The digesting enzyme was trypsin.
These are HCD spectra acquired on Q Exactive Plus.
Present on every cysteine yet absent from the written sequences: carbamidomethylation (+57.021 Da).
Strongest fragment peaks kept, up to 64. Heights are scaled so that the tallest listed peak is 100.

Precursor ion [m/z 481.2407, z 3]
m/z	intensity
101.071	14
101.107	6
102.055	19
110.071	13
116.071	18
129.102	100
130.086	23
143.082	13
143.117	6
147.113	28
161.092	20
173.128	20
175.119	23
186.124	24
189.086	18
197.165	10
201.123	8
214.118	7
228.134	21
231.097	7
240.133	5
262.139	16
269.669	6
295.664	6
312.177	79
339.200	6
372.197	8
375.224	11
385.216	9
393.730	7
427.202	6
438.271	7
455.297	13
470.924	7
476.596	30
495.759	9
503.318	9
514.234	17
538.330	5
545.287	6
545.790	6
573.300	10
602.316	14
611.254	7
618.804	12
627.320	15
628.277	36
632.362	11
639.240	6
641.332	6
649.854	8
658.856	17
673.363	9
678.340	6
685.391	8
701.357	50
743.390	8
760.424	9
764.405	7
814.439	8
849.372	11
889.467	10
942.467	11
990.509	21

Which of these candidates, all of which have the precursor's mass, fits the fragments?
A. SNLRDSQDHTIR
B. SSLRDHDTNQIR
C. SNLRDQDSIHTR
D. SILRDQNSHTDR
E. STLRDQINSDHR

(E)

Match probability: 0.99
Peak identities: {"y1": 175.119, "y2": 312.177, "y3": 427.202, "y4": 514.234, "y5": 628.277, "y10^2": 627.320, "b2": 189.086, "b5": 573.300, "b6": 701.357, "b7": 814.439, "y5-NH3": 611.254, "y10-NH3^2": 618.804, "a2": 161.092, "a6": 673.363, "int. LRD": 385.216, "imm Q": 101.071, "imm H": 110.071}